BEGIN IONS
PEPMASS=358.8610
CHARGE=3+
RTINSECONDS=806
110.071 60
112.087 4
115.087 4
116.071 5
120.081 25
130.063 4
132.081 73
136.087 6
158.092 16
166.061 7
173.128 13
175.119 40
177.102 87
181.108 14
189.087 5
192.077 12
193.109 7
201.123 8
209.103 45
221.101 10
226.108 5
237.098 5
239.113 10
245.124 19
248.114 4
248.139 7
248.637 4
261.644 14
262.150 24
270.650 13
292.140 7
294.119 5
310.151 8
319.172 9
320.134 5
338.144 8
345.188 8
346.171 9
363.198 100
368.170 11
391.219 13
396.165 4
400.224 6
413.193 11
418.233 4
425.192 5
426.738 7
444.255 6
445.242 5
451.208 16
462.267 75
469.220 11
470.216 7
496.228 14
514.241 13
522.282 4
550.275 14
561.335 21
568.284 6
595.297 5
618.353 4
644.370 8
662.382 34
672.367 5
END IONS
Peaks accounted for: y1 +R (175.12), y2 +S (262.15), y3 +T (363.20), y4 +V (462.27), y5 +V (561.34), y6 +T (662.38), y7^2+ +H (400.22), b3 +(cam)-FAH (413.19), b4 +T (514.24), y1-NH3 (158.09), y2-NH3 (245.12), y3-H2O (345.19), y3-NH3 (346.17), y4-H2O (444.26), y4-NH3 (445.24), y6-H2O (644.37), y7-H2O^2+ (391.22), y8-H2O^2+ (426.74), b4-H2O (496.23), b5-H2O (595.30), a1 (177.10), a2 (248.14), internal-TV-CO (173.13), internal-AH-CO (181.11), internal-TS (189.09), internal-TV (201.12), internal-AH (209.10), internal-HT-H2O (221.10), internal-HT (239.11), internal-AHT-H2O (292.14), internal-AHT (310.15), imm. H (110.07), imm. R-NH3 (112.09), imm. F (120.08)
Assignment: (cam)-FAHTVVTSR
P(correct): 0.70
Neutral mass: 1073.561 Da

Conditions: Sample conditions: organism: Mus musculus infected with Toxoplasma gondii; material: serum; treatment: infection with T. gondii RH tachyzoites; time: 60 h post-infection; extract: immunoprecipitation with anti-ESA mouse serum, SDS-PAGE. Digestion enzyme: trypsin. The measurements were made on Q Exactive HF.